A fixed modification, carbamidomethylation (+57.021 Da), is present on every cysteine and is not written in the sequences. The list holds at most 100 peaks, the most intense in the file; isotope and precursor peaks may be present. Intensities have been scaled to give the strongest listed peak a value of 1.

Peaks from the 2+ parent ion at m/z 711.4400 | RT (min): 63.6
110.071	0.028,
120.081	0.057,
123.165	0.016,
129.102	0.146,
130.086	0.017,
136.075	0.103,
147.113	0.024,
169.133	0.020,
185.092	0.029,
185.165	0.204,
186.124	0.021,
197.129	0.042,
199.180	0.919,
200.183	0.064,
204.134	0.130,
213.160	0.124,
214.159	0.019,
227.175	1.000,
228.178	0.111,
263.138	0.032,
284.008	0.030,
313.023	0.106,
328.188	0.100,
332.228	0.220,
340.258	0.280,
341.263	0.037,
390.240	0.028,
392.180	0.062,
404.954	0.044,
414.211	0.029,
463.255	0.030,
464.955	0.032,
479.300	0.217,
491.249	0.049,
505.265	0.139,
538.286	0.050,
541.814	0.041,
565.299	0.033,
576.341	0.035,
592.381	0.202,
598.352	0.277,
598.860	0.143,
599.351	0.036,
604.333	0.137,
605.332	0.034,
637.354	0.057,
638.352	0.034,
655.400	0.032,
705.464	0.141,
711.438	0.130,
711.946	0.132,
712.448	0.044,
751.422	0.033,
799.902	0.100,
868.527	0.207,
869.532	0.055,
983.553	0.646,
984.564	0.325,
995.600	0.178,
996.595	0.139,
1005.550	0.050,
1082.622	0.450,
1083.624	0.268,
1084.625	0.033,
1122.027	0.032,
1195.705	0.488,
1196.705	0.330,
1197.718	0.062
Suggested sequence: LILVDYILFKGK [0.99]
Mods: none | Formula: C71H116N14O16 | Monoisotopic mass: 1420.8694 Da | Explained intensity: 83% | Cleavages seen: 10 of 11 | From protein: Protein Z-dependent protease inhibitor (SERPINA10, Q9UK55) | Protein positions: 230-241 | Organism: Homo sapiens | Precursor neutral mass: 1420.865 Da
Annotation:
imm(F) 120.081
y1-18 129.102
y1-17 130.086
imm(Y) 136.075
y1 147.113
int. LV-28 185.165
y2-18 186.124
a2 199.180
a2 isotope 200.183
y2 204.134
int. LV 213.160
b2 227.175
b2 isotope 228.178
int. LVD 328.188
y3 332.228
b3 340.258
b3 isotope 341.263
int. YIL 390.240
int. DYI 392.180
y4 479.300
int. LVDY 491.249
int. DYIL 505.265
y9^2+ 541.814
y5 592.381
y10^2+ 598.352
y6 705.464
parent^2+ 711.438
parent^2+ isotope 711.946
parent^2+ 2nd isotope 712.448
y7 868.527
y7 isotope 869.532
y8 983.553
y8 isotope 984.564
y9 1082.622
y9 isotope 1083.624
y9 2nd isotope 1084.625
y10 1195.705
y10 isotope 1196.705
y10 2nd isotope 1197.718

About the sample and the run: The biological source of the sample is Homo sapiens. Peptides were produced with trypsin as the protease. Fragmented using HCD.